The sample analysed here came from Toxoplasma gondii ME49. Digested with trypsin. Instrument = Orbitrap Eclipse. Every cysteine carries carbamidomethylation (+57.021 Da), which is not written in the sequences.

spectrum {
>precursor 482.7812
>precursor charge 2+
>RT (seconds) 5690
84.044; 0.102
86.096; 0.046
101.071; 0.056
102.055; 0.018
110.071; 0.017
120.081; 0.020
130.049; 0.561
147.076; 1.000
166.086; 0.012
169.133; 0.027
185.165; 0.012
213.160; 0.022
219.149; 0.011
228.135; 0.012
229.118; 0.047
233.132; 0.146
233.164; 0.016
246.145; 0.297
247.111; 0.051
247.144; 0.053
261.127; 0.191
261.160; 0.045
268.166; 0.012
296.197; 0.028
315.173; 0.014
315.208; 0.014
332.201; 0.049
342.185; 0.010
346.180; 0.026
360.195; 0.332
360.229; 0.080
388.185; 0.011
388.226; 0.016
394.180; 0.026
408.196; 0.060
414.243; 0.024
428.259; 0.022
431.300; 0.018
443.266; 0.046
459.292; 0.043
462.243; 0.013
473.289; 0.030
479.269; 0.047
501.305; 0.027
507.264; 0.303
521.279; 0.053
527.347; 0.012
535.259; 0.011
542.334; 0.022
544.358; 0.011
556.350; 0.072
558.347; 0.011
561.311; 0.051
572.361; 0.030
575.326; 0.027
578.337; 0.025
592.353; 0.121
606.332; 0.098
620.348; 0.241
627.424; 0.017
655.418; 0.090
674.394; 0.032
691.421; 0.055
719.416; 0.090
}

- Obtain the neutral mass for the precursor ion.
  Neutral mass: 963.548 Da; formula: (m/z − 1.00728) × 2.

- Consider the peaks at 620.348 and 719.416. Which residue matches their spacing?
  It works out to 99.068, which fits valine (V) (residue mass 99.068).

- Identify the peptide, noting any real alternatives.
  {"M[Oxidation]IVFLVVQ": "99%"}

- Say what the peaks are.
  84.044 = immonium Q-NH3 | 86.096 = immonium L/I | 101.071 = immonium Q | 120.081 = immonium F | 130.049 = y1-NH3 | 147.076 = y1 | 185.165 = int. IV-CO | 213.160 = int. IV | 219.149 = int. VF-CO | 228.135 = y2-H2O | 229.118 = y2-NH3 | 233.132 = a2 | 233.164 = int. FL-CO | 246.145 = y2 | 247.144 = int. VF | 261.127 = b2 | 261.160 = int. FL | 296.197 = b3-CH4SO | 332.201 = a3 | 342.185 = b3-H2O | 360.195 = b3 | 360.229 = int. IVF | 443.266 = b4-CH4SO | 479.269 = a4 | 507.264 = b4 | 556.350 = b5-CH4SO | 592.353 = a5 | 620.348 = b5 | 655.418 = b6-CH4SO | 691.421 = a6 | 719.416 = b6

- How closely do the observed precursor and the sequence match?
  Taking 482.7804 as the calculated m/z, the error equals +1.6 ppm.

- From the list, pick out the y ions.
  y1 and y2.

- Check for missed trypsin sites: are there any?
  No missed cleavages.

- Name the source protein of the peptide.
  Transmembrane protein (TGME49_258870, S8F787), residues 909 to 916.